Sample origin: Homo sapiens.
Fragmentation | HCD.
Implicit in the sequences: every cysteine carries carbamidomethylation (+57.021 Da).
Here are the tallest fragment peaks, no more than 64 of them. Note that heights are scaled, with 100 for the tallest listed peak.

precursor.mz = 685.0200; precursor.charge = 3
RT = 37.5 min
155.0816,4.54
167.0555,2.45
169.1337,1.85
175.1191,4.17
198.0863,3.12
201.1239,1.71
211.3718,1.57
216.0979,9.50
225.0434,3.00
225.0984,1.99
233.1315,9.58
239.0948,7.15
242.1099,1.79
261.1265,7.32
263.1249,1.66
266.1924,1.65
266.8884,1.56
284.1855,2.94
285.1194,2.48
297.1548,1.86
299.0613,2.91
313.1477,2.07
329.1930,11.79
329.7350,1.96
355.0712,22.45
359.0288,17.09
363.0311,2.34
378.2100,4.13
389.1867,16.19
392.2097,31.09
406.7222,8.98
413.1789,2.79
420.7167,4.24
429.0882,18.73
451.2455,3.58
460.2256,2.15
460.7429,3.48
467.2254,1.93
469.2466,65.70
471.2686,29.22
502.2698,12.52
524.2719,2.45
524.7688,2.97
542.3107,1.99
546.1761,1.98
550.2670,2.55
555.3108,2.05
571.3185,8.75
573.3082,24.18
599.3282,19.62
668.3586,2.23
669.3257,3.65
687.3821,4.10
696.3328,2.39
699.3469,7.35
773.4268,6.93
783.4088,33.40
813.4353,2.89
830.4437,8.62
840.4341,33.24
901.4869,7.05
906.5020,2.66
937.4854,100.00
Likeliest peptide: M[Oxidation]IQLALSGASQPGPSGAPAQR
Assignment confidence: 99%
Mods: oxidation on M1
Chemical formula: C86H145N27O29S
Protein match: Reticulophagy regulator 3 (RETREG3, Q86VR2)
Protein positions: 405-425
Order taken from the database: M1-I2, L6-S7, S10-Q11, P14-S15, P18-Q20
Peak labels:
  155.08 internal PG
  175.12 y1
  198.09 internal SQ-H2O
  201.12 internal LS
  216.10 internal SQ
  233.13 a2
  261.13 b2
  297.15 internal PAQ
  389.19 b3
  392.21 y8^2
  420.72 y9^2
  467.23 internal PGPSGA
  469.25 y10^2
  471.27 y4
  502.27 b4
  524.27 y11-H2O^2
  524.77 y11-NH3^2
  542.31 y5
  573.31 b5
  599.33 y6
  669.33 y7-NH3
  773.43 b7
  783.41 y8
  830.44 b8
  840.43 y9
  901.49 b9
  937.49 y10